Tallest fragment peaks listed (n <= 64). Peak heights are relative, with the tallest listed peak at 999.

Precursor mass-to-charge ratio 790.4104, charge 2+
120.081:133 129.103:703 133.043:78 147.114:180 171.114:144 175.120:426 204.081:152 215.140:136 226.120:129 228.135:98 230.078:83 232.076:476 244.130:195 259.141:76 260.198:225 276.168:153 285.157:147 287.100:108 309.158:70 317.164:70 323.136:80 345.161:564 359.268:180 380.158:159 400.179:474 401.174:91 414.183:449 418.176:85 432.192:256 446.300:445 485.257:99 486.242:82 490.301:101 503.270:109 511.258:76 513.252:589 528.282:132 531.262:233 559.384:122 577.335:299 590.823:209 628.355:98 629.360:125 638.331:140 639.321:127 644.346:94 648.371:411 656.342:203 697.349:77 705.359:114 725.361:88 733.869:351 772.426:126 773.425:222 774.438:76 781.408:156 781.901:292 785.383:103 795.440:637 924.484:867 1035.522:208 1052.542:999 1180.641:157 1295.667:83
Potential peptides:
  IGNDKQEFASTITR, probability 99%
PTMs: none; Molecular formula: C67H110N20O24; Mass error: +3.8 ppm; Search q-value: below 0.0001; Taxon: Candida albicans; Observed mass: 1578.806 Da; Order not shown by the fragments: T11-I12
Annotation:
ion	m/z
y1 +R	175.12
y2 +T	276.17
y4 +TI	490.30
y5 +S	577.34
y6 +A	648.37
y7 +F	795.44
y8 +E	924.48
y9 +Q	1052.54
y10 +K	1180.64
y10^2+	590.82
y11 +D	1295.67
y12^2+ +N	705.36
y13^2+ +G	733.87
b2 +IG	171.11
b3 +N	285.16
b5 +DK	528.28
b6 +Q	656.34
b7 +E	785.38
y2-NH3	259.14
y9-NH3	1035.52
y13-NH3^2+	725.36
b5-NH3	511.26
b6-H2O	638.33
prec-H2O^2+	781.41
prec-NH3^2+	781.90
int TI	215.14
int ND	230.08
int DK	244.13
int GND	287.10
F immonium	120.08

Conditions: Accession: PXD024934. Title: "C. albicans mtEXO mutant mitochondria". The sample comes from Candida albicans. The proteins were cleaved with trypsin. The instrument was LTQ Orbitrap Elite, and the fragmentation method was HCD.